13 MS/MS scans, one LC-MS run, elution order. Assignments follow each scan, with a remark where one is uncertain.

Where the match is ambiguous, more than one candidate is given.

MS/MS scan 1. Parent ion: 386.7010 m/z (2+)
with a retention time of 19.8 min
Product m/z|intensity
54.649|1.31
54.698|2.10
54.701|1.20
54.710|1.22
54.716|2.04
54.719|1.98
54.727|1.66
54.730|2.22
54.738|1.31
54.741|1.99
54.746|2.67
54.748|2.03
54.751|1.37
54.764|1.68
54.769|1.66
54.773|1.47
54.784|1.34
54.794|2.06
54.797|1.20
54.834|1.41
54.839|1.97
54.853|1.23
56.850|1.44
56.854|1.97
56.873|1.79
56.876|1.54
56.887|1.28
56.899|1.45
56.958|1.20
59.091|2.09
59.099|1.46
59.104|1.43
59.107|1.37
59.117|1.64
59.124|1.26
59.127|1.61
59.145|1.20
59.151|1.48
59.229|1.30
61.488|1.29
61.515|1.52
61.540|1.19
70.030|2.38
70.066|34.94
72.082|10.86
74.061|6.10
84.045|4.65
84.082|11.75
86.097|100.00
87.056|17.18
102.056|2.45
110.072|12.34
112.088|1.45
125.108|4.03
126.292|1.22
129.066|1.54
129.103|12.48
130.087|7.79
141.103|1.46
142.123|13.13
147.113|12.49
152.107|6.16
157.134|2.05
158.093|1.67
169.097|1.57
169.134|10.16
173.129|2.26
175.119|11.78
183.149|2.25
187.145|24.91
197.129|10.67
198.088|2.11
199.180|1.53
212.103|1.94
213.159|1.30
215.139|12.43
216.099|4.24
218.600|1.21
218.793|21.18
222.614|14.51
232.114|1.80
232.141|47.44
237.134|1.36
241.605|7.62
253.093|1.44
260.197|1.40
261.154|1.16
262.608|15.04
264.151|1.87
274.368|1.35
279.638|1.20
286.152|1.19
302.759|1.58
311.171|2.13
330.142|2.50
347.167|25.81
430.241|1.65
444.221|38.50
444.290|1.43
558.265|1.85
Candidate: no confident match
Measured neutral mass: 771.387 Da

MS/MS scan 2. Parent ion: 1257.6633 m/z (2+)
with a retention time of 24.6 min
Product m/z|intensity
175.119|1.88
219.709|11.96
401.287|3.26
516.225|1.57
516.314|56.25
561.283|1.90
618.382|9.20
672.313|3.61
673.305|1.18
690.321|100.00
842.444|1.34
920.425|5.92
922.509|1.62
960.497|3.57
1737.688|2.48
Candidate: unassigned
Measured neutral mass: 2513.312 Da

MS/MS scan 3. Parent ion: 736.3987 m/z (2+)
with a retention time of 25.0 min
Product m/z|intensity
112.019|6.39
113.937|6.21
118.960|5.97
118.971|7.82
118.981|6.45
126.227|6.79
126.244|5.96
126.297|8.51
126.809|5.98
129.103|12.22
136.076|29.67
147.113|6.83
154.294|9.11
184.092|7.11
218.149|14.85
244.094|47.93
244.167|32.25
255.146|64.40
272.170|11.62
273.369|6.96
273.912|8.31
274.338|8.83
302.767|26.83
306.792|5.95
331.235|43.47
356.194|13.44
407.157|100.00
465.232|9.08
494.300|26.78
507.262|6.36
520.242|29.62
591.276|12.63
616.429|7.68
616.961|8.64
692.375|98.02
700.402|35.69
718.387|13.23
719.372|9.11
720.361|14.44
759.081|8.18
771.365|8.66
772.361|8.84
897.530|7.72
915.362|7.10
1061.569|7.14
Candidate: no reliable match
Measured neutral mass: 1470.783 Da

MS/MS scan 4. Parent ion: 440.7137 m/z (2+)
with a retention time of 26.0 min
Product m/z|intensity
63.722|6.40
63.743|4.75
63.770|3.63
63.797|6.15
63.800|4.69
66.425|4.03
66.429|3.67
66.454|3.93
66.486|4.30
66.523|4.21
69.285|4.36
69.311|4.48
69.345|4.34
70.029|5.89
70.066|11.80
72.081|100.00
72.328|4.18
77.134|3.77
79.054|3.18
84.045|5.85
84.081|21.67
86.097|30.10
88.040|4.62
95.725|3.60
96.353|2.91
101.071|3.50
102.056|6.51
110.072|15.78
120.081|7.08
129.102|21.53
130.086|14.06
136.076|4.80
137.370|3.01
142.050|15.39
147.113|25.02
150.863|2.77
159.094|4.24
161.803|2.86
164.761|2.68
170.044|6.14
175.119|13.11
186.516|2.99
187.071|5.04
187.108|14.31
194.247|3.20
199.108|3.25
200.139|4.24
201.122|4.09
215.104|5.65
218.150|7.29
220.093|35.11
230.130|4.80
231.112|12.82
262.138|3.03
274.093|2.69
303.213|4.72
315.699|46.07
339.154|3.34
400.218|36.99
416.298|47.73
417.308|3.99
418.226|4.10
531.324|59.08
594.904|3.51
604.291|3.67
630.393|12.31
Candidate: SDM[+15.9949]DLRK
Confidence: uncertain, 50%
Measured neutral mass: 879.413 Da
Peaks accounted for: [(531.324, "y4"), (416.298, "y3"), (86.097, "immonium L/I"), (147.113, "y1"), (84.081, "immonium K-NH3"), (129.102, "y1-H2O"), (130.086, "y1-NH3"), (303.213, "y2"), (88.040, "immonium D")]

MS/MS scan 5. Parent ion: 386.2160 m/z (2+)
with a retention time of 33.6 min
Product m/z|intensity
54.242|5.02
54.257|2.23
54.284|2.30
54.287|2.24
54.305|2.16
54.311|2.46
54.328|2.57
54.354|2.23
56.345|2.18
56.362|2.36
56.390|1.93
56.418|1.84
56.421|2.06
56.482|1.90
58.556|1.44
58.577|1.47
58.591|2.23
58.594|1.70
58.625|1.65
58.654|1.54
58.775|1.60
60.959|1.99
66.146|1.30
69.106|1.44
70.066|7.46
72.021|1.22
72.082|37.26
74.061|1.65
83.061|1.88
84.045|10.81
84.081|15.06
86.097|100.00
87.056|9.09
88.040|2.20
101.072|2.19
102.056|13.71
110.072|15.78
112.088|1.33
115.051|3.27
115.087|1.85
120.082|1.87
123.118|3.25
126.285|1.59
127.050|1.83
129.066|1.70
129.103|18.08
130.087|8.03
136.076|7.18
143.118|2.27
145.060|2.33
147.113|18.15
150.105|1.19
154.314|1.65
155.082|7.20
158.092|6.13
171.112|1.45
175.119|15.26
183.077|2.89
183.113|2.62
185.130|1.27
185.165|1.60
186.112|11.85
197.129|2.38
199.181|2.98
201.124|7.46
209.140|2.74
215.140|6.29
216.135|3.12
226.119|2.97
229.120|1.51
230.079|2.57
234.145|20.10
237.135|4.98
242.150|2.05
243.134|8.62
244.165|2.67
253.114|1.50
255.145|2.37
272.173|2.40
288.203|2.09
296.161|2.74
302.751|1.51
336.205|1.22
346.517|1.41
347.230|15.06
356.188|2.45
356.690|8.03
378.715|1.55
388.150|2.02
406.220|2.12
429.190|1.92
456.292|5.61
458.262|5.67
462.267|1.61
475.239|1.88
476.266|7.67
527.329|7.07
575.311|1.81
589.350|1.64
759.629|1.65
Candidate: unidentified
Measured neutral mass: 770.417 Da

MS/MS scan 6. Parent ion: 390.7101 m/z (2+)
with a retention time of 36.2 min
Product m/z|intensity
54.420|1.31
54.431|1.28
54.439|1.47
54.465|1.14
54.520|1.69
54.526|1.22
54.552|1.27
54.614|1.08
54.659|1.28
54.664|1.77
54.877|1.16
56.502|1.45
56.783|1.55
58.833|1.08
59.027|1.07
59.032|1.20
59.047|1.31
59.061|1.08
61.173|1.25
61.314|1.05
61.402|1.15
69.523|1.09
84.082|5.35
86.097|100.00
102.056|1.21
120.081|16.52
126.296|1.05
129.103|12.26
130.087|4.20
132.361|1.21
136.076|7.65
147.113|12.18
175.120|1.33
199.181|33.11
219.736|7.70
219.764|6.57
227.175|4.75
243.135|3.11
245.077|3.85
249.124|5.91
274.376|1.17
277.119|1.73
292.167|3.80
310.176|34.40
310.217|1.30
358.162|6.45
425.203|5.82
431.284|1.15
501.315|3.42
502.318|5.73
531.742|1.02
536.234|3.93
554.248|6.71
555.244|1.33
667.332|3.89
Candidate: none found
Measured neutral mass: 779.406 Da

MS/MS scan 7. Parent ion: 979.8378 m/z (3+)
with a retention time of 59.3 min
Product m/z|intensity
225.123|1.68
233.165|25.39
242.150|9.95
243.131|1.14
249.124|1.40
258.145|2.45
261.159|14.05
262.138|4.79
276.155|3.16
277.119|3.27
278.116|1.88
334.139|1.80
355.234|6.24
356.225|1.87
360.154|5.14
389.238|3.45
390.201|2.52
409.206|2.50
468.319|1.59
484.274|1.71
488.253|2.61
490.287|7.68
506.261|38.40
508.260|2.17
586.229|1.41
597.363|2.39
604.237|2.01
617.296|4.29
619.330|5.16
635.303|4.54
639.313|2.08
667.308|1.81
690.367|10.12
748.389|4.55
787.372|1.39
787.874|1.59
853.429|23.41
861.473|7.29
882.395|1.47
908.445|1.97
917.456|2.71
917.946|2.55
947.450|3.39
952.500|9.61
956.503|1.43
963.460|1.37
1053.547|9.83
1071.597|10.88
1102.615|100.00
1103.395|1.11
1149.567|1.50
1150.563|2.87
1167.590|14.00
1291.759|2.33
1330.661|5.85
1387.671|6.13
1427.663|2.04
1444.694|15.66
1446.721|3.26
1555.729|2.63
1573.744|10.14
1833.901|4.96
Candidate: no reliable match
Measured neutral mass: 2936.492 Da

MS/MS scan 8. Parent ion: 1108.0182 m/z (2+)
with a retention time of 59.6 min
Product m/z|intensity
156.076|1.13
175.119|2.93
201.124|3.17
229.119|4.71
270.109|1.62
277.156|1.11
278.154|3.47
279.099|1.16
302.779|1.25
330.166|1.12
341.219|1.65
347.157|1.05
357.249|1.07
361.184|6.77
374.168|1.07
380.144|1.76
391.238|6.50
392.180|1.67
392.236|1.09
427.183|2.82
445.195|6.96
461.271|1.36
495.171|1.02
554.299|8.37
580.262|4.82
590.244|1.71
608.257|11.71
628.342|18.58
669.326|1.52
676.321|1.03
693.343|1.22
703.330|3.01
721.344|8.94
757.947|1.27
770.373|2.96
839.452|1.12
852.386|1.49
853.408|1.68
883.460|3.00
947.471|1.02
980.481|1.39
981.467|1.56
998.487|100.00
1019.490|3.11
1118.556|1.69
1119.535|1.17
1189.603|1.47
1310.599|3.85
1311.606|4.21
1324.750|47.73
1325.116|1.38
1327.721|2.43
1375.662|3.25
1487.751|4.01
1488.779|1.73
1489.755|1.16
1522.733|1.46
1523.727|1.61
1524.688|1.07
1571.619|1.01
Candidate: no confident match
Measured neutral mass: 2214.022 Da

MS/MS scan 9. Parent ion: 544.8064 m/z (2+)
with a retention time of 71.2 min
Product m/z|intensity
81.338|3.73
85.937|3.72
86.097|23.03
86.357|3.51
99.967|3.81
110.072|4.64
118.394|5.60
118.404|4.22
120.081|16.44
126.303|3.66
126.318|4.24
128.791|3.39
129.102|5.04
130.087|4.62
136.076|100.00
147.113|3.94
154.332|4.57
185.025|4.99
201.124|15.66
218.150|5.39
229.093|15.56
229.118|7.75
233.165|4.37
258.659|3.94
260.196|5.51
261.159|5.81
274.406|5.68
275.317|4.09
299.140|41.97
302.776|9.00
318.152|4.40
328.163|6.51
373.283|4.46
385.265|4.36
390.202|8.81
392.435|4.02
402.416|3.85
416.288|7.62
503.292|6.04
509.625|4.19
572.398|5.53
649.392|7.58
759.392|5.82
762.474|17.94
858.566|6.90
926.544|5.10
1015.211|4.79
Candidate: YYLFELLK
Confidence: favoured, 80%
Measured neutral mass: 1087.598 Da
Peaks accounted for: [(136.076, "immonium Y"), (299.140, "a2"), (86.097, "immonium L/I"), (762.474, "y6"), (120.081, "immonium F"), (390.202, "internal LFE"), (649.392, "y5"), (261.159, "internal LF"), (260.196, "y2"), (129.102, "y1-H2O"), (130.087, "y1-NH3"), (373.283, "y3"), (233.165, "internal LF-CO"), (147.113, "y1")]

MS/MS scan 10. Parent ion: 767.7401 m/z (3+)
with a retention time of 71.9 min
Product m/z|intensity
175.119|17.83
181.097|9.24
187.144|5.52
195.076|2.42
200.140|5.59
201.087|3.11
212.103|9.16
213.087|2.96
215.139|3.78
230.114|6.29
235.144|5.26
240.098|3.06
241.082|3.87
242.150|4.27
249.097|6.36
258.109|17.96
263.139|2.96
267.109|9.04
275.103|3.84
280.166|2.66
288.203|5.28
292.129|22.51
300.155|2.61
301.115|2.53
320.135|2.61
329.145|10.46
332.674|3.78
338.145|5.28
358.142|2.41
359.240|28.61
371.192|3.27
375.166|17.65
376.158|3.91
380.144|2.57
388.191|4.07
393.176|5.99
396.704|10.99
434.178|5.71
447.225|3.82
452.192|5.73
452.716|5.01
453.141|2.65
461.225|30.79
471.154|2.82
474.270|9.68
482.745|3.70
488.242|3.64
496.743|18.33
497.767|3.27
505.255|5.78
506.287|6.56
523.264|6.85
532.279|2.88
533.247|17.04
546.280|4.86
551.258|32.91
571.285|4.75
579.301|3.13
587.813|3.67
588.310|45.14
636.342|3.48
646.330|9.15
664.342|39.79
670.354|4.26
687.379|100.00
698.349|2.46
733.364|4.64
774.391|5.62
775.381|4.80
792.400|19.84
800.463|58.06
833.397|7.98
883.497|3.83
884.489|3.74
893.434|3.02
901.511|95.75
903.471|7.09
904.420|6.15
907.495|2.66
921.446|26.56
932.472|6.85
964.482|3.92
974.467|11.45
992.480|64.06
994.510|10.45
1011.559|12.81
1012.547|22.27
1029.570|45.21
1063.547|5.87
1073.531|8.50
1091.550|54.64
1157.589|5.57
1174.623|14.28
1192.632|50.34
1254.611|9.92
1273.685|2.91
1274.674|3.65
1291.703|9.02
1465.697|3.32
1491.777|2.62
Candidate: no peptide assigned
Measured neutral mass: 2300.198 Da

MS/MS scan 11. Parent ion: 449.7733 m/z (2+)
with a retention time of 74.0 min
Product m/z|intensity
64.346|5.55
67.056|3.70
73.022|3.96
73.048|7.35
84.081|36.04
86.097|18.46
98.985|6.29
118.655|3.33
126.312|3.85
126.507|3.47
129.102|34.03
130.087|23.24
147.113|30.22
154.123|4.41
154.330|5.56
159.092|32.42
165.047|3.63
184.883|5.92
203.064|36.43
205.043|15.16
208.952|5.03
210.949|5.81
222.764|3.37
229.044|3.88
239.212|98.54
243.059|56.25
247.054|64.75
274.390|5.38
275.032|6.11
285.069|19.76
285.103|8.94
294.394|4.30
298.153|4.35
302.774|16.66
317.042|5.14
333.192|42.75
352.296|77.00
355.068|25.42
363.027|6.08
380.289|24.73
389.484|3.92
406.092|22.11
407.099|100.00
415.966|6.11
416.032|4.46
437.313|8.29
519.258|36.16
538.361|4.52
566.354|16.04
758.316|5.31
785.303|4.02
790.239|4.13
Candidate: no confident match
Measured neutral mass: 897.532 Da

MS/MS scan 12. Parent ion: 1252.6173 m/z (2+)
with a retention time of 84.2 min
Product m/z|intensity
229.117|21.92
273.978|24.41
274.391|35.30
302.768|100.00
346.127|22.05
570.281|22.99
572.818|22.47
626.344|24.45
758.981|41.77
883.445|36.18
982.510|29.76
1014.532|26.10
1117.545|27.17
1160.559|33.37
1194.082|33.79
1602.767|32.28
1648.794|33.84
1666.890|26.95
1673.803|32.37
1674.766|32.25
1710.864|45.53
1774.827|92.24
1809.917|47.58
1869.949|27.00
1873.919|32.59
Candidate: not identified
Measured neutral mass: 2503.220 Da

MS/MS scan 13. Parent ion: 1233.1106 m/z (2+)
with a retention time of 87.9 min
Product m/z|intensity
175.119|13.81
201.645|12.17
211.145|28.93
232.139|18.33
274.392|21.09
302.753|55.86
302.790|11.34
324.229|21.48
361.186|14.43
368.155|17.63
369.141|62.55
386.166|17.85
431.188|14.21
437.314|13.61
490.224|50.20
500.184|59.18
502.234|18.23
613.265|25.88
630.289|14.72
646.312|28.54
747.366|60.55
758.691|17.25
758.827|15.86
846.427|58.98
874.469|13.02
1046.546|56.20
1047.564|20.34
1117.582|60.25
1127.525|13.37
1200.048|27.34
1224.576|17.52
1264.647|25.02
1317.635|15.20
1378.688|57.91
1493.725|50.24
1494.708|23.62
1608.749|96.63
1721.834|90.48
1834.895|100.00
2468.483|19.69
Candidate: no confident match
Measured neutral mass: 2464.207 Da

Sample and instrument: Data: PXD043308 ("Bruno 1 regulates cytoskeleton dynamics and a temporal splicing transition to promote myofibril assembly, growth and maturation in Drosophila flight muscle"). Material from Drosophila melanogaster was analysed. The sample: material: flight muscle. Enzyme: trypsin. The peptide ions were fragmented by HCD; the mass spectrometer was Q Exactive HF.